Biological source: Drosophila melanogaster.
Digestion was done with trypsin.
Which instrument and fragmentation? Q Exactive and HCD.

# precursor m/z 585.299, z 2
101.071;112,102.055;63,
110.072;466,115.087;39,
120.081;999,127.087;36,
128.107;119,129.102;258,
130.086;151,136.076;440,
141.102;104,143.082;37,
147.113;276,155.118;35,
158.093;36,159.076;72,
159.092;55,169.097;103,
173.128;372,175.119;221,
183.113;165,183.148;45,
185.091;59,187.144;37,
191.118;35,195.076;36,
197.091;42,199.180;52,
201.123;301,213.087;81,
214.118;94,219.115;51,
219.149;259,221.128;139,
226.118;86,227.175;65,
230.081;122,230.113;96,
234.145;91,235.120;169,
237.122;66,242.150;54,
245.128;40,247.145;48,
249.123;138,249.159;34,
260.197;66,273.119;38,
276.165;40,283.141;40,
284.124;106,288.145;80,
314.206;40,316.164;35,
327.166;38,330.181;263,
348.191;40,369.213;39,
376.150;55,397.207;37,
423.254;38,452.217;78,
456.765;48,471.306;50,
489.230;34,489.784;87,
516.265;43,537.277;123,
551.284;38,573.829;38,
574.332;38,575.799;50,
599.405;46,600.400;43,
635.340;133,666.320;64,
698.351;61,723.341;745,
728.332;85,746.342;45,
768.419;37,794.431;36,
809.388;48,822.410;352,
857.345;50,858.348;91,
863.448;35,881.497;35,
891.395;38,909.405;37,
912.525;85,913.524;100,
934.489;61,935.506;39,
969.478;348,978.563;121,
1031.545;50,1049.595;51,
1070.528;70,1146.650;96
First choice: VTFVGENFTR (firm, 99%)
Formula: C53H80N14O16 | Intensity explained: 38% | Source protein: Ribosome biogenesis protein NSA2 homolog (Ip259, O76994) | Position in protein: 152-161 | Measured neutral mass: 1168.583 Da
Assigned peaks: 102.055 = E immonium, 120.081 = F immonium, 158.093 = y1-17, 173.128 = a2, 175.119 = y1, 183.113 = b2-18, 201.123 = b2, 276.165 = y2, 330.181 = b3-18, 348.191 = b3, 537.277 = y4, 666.320 = y5, 723.341 = y6, 822.410 = y7, 969.478 = y8, 1070.528 = y9